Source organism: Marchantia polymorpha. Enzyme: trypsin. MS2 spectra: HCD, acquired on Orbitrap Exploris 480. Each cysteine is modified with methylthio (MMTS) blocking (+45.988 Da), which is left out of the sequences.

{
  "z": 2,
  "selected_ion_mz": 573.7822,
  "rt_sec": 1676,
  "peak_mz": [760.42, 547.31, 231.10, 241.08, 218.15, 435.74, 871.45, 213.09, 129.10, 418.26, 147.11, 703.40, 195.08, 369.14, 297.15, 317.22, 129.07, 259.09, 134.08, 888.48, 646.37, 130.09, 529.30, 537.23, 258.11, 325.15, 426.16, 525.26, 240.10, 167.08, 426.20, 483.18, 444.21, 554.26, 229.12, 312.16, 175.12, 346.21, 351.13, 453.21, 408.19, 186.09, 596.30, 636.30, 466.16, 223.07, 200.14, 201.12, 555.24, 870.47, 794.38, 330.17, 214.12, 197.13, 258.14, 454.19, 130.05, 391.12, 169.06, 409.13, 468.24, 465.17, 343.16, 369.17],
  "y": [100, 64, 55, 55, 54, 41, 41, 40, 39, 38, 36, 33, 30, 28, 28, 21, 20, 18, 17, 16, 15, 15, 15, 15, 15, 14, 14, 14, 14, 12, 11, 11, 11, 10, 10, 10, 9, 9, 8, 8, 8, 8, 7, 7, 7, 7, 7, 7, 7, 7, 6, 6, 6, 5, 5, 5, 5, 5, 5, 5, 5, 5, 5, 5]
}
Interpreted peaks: 147.11 y1+ +K | 218.15 y2+ +A | 317.22 y3+ +V | 418.26 y4+ +T | 547.31 y5+ +E | 646.37 y6+ +V | 703.40 y7+ +G | 760.42 y8+ +G | 888.48 y9+ +Q | 259.09 b2+ +EE | 129.10 y1-H2O+ | 130.09 y1-NH3+ | 200.14 y2-H2O+ | 201.12 y2-NH3+ | 529.30 y5-H2O+ | 870.47 y9-H2O+ | 871.45 y9-NH3+ | 435.74 y9-H2O++ | 241.08 b2-H2O+ | 369.14 b3-H2O+ | 426.16 b4-H2O+ | 483.18 b5-H2O+ | 231.10 a2+ | 186.09 internal QG | 214.12 internal GGV | 229.12 internal VE | 240.10 internal EQ-H2O | 258.11 internal EQ | 312.16 internal VET-H2O | 330.17 internal VET | 343.16 internal GGVE
Rank 1: EEQGGVETVAK (secure)
PTMs: none | Organism: Marchantia polymorpha | Cleavage: one end was not made by the enzyme | Stretches of unproven order: none